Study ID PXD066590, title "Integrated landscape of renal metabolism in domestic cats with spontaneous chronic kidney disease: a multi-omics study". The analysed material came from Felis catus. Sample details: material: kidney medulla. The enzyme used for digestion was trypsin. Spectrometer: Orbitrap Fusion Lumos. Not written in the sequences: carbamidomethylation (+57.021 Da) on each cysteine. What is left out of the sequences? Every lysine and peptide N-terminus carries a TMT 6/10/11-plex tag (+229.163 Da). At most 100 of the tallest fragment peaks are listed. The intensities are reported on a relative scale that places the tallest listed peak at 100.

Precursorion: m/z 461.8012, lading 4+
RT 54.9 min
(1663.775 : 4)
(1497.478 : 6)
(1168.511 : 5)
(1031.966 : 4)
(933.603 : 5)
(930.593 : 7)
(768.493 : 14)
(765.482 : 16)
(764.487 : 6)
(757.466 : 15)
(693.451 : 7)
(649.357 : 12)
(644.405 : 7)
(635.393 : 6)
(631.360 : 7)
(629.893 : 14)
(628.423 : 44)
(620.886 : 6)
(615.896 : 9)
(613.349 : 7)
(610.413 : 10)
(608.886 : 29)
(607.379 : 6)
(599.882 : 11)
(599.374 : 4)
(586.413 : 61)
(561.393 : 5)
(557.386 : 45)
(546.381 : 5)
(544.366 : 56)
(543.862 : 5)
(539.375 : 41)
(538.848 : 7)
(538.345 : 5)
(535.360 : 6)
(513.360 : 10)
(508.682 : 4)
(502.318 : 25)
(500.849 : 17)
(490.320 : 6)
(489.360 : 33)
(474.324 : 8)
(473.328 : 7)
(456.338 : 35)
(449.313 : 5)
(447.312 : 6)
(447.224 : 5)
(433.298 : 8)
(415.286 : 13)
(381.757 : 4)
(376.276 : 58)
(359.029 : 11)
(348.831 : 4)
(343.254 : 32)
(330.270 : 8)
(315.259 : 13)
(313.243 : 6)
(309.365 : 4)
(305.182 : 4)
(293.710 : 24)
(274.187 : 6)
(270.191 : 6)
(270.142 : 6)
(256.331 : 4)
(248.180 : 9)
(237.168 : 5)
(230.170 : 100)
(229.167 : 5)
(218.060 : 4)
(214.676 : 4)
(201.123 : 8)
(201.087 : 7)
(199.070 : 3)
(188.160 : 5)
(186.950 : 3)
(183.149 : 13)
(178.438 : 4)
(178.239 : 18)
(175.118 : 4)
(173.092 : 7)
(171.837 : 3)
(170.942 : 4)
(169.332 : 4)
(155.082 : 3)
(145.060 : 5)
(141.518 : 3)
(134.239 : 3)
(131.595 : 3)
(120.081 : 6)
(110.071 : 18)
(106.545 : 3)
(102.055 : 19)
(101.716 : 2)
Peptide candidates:
#1 IITAESGKPLK | very strong
PTMs: only the fixed ones
Calculated monoisotopic mass: 1843.1751 Da
Mass error: +0.3 ppm
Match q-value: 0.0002
Neutral mass: 1843.176 Da
Order taken from the database: G7-K8
Ions assigned: 102.055 [Imm-E], 145.060 [internal SG], 155.082 [internal TA-H2O], 173.092 [internal TA], 201.087 [internal AE], 230.170 [cleaved tag], 293.710 [y(3)++], 315.259 [a(1)], 343.254 [b(1)], 376.276 [y(1)], 415.286 [internal GK], 456.338 [b(2)], 489.360 [y(2)], 500.849 [y(5)++], 502.318 [internal SGK], 535.360 [y(6)-H2O++], 539.375 [b(3)-H2O], 544.366 [y(6)++], 557.386 [b(3)], 586.413 [y(3)], 599.374 [internal SGKP], 599.882 [y(7)-H2O++], 608.886 [y(7)++], 610.413 [b(4)-H2O], 620.886 [b(8)-H2O++], 628.423 [b(4)], 629.893 [b(8)++], 631.360 [internal ESGK], 644.405 [y(8)++], 757.466 [b(5)]